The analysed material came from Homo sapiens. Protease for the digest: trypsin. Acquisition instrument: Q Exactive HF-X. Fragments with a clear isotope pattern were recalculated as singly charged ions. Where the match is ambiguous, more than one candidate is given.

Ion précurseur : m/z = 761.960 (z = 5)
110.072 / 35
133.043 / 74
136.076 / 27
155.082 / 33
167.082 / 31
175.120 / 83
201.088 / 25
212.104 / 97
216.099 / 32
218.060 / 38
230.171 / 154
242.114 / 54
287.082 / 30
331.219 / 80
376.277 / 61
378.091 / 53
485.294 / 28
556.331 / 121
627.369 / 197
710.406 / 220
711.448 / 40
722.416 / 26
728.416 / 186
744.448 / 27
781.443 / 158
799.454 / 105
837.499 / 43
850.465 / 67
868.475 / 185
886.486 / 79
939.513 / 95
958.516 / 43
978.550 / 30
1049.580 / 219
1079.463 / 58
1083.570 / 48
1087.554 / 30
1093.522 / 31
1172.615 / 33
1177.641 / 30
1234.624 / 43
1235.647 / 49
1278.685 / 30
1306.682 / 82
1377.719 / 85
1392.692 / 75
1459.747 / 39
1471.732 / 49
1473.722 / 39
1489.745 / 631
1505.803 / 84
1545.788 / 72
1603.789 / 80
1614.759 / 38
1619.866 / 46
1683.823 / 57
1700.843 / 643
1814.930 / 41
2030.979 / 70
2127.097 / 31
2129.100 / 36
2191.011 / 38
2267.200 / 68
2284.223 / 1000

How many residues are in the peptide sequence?
A total of 33 residues.

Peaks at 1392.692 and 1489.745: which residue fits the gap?
The step is 97.053; proline (P) has residue mass 97.053 and matches it.

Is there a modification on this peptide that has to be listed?
Yes, the following: a TMT 6/10/11-plex tag on the N-terminus, carbamidomethylation on C18, carbamidomethylation on C20, carbamidomethylation on C30 and a TMT 6/10/11-plex tag on K33.

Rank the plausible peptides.
[TMT6plex]-TPGAATASASGAAEDGAC[Carbamidomethyl]GC[Carbamidomethyl]LPNPGTFEEC[Carbamidomethyl]HRK[TMT6plex] 99%

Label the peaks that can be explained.
* 376.277 = y1
* 958.516 = y5
* 1087.554 = y6
* 1234.624 = y7
* 1392.692 = y9
* 1489.745 = y10
* 1603.789 = y11
* 1700.843 = y12
* 2030.979 = y15
* 2191.011 = y16
* 331.219 = b1
* 485.294 = b3
* 556.331 = b4
* 627.369 = b5
* 728.416 = b6
* 799.454 = b7
* 886.486 = b8
* 1172.615 = b12
* 1471.732 = y10-H2O
* 1683.823 = y12-NH3
* 710.406 = b6-H2O
* 781.443 = b7-H2O
* 868.475 = b8-H2O
* 939.513 = b9-H2O
* 1083.570 = b11-H2O
* 155.082 = internal-PG
* 201.088 = internal-AE
* 212.104 = internal-PN
* 216.099 = internal-ASG
* 218.060 = internal-C[Carbamidomethyl]G
* 378.091 = internal-C[Carbamidomethyl]GC[Carbamidomethyl]
* 110.072 = imm(H)
* 133.043 = imm(C(cam))
* 230.171 = intact tag